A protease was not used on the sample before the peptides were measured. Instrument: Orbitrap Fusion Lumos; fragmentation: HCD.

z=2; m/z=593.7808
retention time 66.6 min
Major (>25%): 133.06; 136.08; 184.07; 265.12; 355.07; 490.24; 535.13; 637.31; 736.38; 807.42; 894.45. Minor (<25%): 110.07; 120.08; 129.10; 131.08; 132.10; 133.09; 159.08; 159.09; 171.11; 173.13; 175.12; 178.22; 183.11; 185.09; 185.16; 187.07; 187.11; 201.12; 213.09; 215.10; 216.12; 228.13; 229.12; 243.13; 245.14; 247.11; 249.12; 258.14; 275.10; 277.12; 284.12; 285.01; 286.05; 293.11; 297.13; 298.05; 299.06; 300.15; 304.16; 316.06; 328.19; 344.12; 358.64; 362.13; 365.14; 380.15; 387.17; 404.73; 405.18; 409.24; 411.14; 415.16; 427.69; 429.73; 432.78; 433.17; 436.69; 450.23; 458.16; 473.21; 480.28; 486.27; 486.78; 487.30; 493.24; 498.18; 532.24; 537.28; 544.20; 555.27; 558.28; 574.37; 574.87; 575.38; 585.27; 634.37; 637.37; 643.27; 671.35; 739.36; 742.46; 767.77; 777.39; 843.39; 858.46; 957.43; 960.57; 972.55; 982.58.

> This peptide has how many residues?
It contains 9 residues.

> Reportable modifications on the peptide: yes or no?
None.

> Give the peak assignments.
ion	m/z
imm F	120.08
int(SA-CO)	131.08
imm Y	136.08
int(SA)	159.08
imm W	159.09
int(AV)	171.11
y1+	175.12
int(SAV)	258.14
a2+	265.12
b2-H2O+	275.10
b2+	293.11
y2+	304.16
b3-H2O+	362.13
b4-H2O+	433.17
y3-NH3+	473.21
y3+	490.24
b5-H2O+	532.24
y4+	637.31
y5+	736.38
y6+	807.42
y7+	894.45

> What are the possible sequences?
EYSAVFWER
Assignment confidence: 99%

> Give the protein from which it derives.
SWI/SNF-related matrix-associated actin-dependent regulator of chromatin subfamily A member 5 (SMARCA5, O60264), residues 882 to 890; the same sequence is also encoded elsewhere (other genes: 1).

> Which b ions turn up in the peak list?
b2.